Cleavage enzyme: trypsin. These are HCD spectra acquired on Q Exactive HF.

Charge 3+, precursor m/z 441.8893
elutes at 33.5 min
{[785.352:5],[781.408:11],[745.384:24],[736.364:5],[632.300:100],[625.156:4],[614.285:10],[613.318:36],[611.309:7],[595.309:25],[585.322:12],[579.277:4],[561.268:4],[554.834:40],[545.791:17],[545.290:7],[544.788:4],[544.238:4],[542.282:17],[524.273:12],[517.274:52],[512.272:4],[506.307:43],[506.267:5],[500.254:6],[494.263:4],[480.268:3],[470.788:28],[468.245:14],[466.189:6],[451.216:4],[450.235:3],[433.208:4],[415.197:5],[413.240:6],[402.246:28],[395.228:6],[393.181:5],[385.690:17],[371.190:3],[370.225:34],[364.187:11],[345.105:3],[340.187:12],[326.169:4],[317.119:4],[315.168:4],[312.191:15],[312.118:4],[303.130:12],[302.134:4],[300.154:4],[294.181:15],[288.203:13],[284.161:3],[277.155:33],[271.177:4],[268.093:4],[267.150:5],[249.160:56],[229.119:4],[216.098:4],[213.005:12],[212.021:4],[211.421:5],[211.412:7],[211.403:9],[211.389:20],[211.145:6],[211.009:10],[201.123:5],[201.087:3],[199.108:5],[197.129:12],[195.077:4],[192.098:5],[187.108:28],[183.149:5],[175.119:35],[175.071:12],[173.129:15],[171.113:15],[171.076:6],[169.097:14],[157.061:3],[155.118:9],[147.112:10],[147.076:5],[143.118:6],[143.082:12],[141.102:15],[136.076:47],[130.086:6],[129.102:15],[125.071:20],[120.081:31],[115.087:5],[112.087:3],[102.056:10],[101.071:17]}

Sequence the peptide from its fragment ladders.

In neutral form, the 3+ precursor at m/z 441.8893 has a mass of 1322.646 Da.

The y series goes from the C-terminus, and its starting value is water plus a proton (19.018):
y1 175.119: +156.101 = R
y2 288.203: +113.084 = L/I
y3 402.246: +114.043 = N
y4 517.274: +115.028 = D
y5 632.300: +115.026 = D
y6 745.384: +113.084 = L/I
Going from the last y ion to the whole peptide (MH+): 578.27 = a gap, not read here

b series, reading in from the N-terminus, initial value a proton (1.007):
b2 277.155: +276.148 = perhaps L/I + Y (order unknown)
b3 364.187: +87.032 = S
b4 451.216: +87.029 = S
b5 579.277: +128.061 = Q

That gives [276.148 Da]SSQLDDNLR; these steps do not settle the rest. Leu and Ile weigh the same, so both are written L.

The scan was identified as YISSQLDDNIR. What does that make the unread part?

YI accounts for the 276.148 gap (calc. 276.147).
Calculated mass 1322.647 Da; observed 1322.646 Da.

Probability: 99%
Ion assignments:
| m/z | ion |
|---|---|
| 175.119 | y(1) |
| 288.203 | y(2) |
| 402.246 | y(3) |
| 517.274 | y(4) |
| 632.300 | y(5) |
| 745.384 | y(6) |
| 277.155 | b(2) |
| 364.187 | b(3) |
| 451.216 | b(4) |
| 579.277 | b(5) |
| 271.177 | y(2)-NH3 |
| 614.285 | y(5)-H2O |
| 433.208 | b(4)-H2O |
| 561.268 | b(5)-H2O |
| 249.160 | a(2) |
| 303.130 | internal-SSQ |
| 345.105 | internal-DDN |
| 101.071 | immonium Q |
| 112.087 | immonium R-NH3 |
| 136.076 | immonium Y |